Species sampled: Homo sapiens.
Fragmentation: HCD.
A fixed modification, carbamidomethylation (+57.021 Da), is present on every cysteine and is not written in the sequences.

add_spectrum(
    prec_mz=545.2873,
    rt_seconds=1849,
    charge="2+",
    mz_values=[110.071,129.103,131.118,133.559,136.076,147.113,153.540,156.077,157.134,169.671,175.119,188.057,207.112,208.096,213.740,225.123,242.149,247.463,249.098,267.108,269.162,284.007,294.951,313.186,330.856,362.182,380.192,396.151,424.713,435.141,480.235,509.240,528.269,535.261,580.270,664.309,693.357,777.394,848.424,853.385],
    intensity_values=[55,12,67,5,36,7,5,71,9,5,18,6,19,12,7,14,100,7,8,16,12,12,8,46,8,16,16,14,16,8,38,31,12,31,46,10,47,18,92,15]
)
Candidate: LQAIEHELH, high, 99%
Modified residues: none; Monoisotopic mass: 1088.5615 Da; Explained intensity: 57%; Protein match: Glutaminyl-peptide cyclotransferase (QPCT, Q16769); Protein positions: 271-279; Protein's organism: Homo sapiens; Neutral mass: 1088.560 Da; Order not fixed by the main ion series: L1-Q2, H6-E7
Peak assignments:
156.077	y1
269.162	y2
535.261	y4
664.309	y5
777.394	y6
848.424	y7
424.713	y7++
242.149	b2
313.186	b3
380.192	y3-H2O
480.235	y8-NH3++
225.123	b2-NH3
249.098	internal-EH-H2O
267.108	internal-EH
396.151	internal-EHE
110.071	imm H